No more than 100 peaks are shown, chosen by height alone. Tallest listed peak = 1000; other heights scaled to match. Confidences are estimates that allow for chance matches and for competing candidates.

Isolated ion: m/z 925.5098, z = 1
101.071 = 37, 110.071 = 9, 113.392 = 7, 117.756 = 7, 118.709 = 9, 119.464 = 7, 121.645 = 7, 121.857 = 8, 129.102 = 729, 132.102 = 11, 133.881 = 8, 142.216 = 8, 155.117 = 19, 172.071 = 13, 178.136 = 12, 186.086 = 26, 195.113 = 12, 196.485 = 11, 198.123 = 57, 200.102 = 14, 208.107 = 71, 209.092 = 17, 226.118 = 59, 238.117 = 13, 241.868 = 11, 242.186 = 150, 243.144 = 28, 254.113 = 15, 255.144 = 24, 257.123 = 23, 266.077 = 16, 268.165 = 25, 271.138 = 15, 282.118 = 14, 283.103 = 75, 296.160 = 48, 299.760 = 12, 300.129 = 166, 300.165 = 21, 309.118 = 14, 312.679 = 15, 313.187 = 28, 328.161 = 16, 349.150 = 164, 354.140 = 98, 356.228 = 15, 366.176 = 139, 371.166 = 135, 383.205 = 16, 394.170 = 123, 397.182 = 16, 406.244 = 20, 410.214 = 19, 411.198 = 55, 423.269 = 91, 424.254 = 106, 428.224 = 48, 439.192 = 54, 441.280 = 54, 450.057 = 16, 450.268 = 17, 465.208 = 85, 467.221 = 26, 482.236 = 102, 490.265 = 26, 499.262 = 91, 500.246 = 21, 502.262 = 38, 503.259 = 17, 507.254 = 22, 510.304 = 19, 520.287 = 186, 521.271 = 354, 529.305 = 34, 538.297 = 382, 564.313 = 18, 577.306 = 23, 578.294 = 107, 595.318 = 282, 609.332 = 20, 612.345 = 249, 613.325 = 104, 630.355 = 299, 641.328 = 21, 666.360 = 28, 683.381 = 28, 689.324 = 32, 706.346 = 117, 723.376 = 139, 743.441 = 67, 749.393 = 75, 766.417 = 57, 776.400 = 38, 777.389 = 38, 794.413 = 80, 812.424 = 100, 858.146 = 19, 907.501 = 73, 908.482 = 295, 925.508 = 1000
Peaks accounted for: 132.10 = y1+ +L, 502.26 = y5+, 630.36 = y6+ +K, 743.44 = y7+ +I, 296.16 = b3+ +(pyro)-QAI, 424.25 = b4+ +K, 538.30 = b5+ +N, 595.32 = b6+ +G, 723.38 = b7+ +Q, 794.41 = b8+ +A, 313.19 = y3-H2O+, 613.33 = y6-NH3+, 406.24 = b4-H2O+, 520.29 = b5-H2O+, 521.27 = b5-NH3+, 577.31 = b6-H2O+, 578.29 = b6-NH3+, 706.35 = b7-NH3+, 776.40 = b8-H2O+, 777.39 = b8-NH3+, 268.17 = a3+, 510.30 = a5+, 766.42 = a8+, 907.50 = precursor-H2O+, 908.48 = precursor-NH3+, 925.51 = precursor+, 172.07 = internal-NG, 186.09 = internal-GQ, 200.10 = internal-QA, 242.19 = internal-IK, 243.14 = internal-KN, 257.12 = internal-GQA, 300.13 = internal-NGQ, 300.17 = internal-KNG, 356.23 = internal-IKN, 371.17 = internal-NGQA, 428.22 = internal-KNGQ, 101.07 = immonium Q
Putative peptide: (pyro)-QAIKNGQAL (very high)
Modified residues: cyclisation to pyroglutamate on the N-terminus; Chemical formula: C40H68N12O13; Calculated monoisotopic mass: 924.5029 Da; Precursor error: -0.4 ppm; Protein match: Microtubule-actin cross-linking factor 1, isoforms 6/7 (MACF1, O94854); Position in protein: 1639-1647; Species: Homo sapiens; Precursor neutral mass: 924.503 Da; Residues whose order the peaks leave open: Q1-A2

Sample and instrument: This sample is of Homo sapiens origin. Sample conditions: strain: CD4.221 HLA-C*03:03 transfectant; material: B cell line cells; treatment: HIV-1 NL4-3 infection; extract: HLA class I-bound peptides (W6/32 immunoprecipitation). There was no protease digestion in this experiment. The instrument used was Orbitrap Fusion Lumos.